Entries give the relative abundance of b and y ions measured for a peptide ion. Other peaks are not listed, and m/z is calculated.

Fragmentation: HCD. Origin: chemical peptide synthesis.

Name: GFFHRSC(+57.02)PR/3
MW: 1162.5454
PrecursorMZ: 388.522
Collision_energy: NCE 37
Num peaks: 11
136.59 1 y2^2
175.12 35 y1
205.10 7 b2
272.17 21 y2
338.17 30 y5^2
406.70 97 y6^2
432.20 11 y3
480.24 100 y7^2
519.23 70 y4
553.77 4 y8^2
675.34 3 y5

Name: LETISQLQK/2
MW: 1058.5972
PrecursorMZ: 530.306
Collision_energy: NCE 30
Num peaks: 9
147.11 68 y1
243.13 72 b2
275.17 10 y2
344.18 23 b3
388.26 8 y3
603.35 49 y5
716.43 26 y6
817.48 100 y7
946.52 19 y8

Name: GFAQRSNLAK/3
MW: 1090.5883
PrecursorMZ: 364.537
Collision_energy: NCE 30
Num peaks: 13
147.11 42 y1
205.10 19 b2
218.15 24 y2
276.13 1 b3
331.23 3 y3
344.71 4 y6^2
408.74 21 y7^2
444.26 100 y8^2
517.79 1 y9^2
532.31 2 y5
688.41 5 y6
761.37 1 b7
816.47 1 y7

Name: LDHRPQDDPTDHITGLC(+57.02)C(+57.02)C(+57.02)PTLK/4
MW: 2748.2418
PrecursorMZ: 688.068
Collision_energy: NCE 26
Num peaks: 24
147.11 37 y1
260.20 21 y2
431.71 21 b7^2
469.70 33 y7^2
476.55 91 b12^3
489.23 49 b8^2
514.24 61 b13^3
522.28 24 b4
547.93 35 b14^3
566.93 35 b15^3
604.63 32 b16^3
645.79 57 b11^2
657.97 21 b17^3
714.32 73 b12^2
770.86 27 b13^2
778.36 29 y6
821.38 24 b14^2
841.05 59 y21^3
879.39 36 y22^3
886.91 54 y15^2
938.39 62 y7
944.42 25 y16^2
1108.49 66 y9
1209.54 100 y10

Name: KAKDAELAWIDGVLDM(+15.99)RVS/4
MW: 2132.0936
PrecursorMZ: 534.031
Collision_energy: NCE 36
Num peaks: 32
106.05 22 y1
200.14 7 b2
205.12 3 y2
254.63 1 y4^2
312.14 5 y5^2
328.23 4 b3
338.52 2 b9^3
361.22 13 y3
368.69 37 y6^2
376.21 1 b10^3
378.72 6 b7^2
414.23 12 b8^2
418.22 3 y7^2
443.26 4 b4
507.27 46 b9^2
508.25 76 y4
514.30 7 b5
563.82 8 b10^2
621.33 8 b11^2
623.28 100 y5
643.34 13 b6
649.84 17 b12^2
699.37 4 b13^2
736.37 67 y6
756.43 10 b7
827.46 29 b8
835.43 2 y7
892.46 5 y8
1007.48 4 y9
1013.54 18 b9
1014.53 12 b18^2
1126.63 1 b10

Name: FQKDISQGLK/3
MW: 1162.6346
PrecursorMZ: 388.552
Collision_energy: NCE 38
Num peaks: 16
147.11 100 y1
260.13 5 b4^2
260.20 26 y2
276.13 29 b2
317.22 73 y3
404.23 5 b3
444.76 1 y8^2
445.28 13 y4
509.27 2 b9^2
519.26 34 b4
532.31 57 y5
632.34 3 b5
645.39 14 y6
719.37 1 b6
760.42 24 y7
888.51 2 y8

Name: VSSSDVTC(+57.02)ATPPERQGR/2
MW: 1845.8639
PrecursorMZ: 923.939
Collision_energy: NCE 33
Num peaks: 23
175.12 6 y1
187.11 1 b2
232.14 4 y2
360.20 8 y3
476.20 13 b5
506.27 2 y9^2
516.30 11 y4
575.27 2 b6
586.29 5 y10^2
636.81 8 y11^2
676.31 4 b7
686.34 100 y12^2
742.40 2 y6
743.86 6 y13^2
787.37 5 y14^2
830.89 7 y15^2
839.45 23 y7
874.41 5 y16^2
907.38 2 b9
940.50 2 y8
1008.43 5 b10
1011.53 4 y9
1272.61 4 y11

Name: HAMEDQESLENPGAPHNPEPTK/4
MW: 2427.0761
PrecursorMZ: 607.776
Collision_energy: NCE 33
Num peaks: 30
147.11 29 y1
209.10 22 b2
248.16 6 y2
340.14 17 b3
345.21 37 y3
356.64 4 b6^2
382.20 7 y11^3
411.71 6 y7^2
421.16 6 b7^2
460.24 23 y8^2
464.68 5 b8^2
469.19 23 b4
524.26 14 y10^2
571.31 24 y5
572.79 100 y11^2
584.21 39 b5
615.63 9 y17^3
629.81 25 y12^2
652.28 16 b18^3
694.33 9 y13^2
712.27 38 b6
764.35 8 y21^3
794.39 13 y15^2
822.41 7 y7
841.31 15 b7
919.46 43 y8
922.94 9 y17^2
928.35 13 b8
1047.52 10 y10
1144.57 21 y11

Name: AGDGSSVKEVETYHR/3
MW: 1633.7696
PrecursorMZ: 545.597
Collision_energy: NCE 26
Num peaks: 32
129.07 24 b2
156.59 1 y2^2
175.12 8 y1
238.12 2 y3^2
244.09 19 b3
288.65 9 y4^2
301.11 5 b4
312.18 8 y2
353.17 6 y5^2
388.15 4 b5
402.70 6 y6^2
416.20 6 b9^2
465.73 4 b10^2
475.24 15 y3
530.25 2 b11^2
531.27 15 y8^2
574.25 1 b7
576.29 34 y4
580.81 10 y9^2
624.32 31 y10^2
667.84 28 y11^2
696.35 72 y12^2
702.34 2 b8
705.33 36 y5
753.86 95 y13^2
782.37 100 y14^2
804.40 8 y6
831.38 19 b9
930.45 7 b10
933.44 10 y7
1059.50 2 b11
1061.54 5 y8

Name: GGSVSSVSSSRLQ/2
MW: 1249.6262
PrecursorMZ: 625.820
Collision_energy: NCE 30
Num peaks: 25
115.05 1 b2
147.08 9 y1
202.08 16 b3
260.16 4 y2
301.15 8 b4
388.18 8 b5
388.72 1 y7^2
416.26 4 y3
432.23 1 y8^2
475.21 4 b6
475.75 2 y9^2
503.29 12 y4
525.28 1 y10^2
552.79 1 b12^2
574.28 3 b7
590.33 34 y5
597.31 1 y12^2
661.32 1 b8
677.36 100 y6
776.43 35 y7
863.46 47 y8
950.49 79 y9
991.48 3 b11
1049.56 3 y10
1104.56 3 b12

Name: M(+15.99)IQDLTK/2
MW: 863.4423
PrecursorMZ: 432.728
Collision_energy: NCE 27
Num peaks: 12
147.11 38 y1
248.16 31 y2
261.13 13 b2
302.67 2 y5^2
359.21 2 y6^2
361.24 25 y3
389.19 7 b3
476.27 30 y4
504.21 11 b4
604.33 100 y5
617.30 2 b5
717.41 24 y6

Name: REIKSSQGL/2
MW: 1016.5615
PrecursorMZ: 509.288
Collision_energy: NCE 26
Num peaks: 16
132.10 10 y1
189.12 31 y2
286.15 13 b2
317.18 36 y3
399.24 85 b3
404.21 15 y4
415.23 100 b7^2
443.74 64 b8^2
527.33 97 b4
614.36 46 b5
619.34 29 y6
701.39 49 b6
732.43 12 y7
829.45 29 b7
861.47 14 y8
886.47 12 b8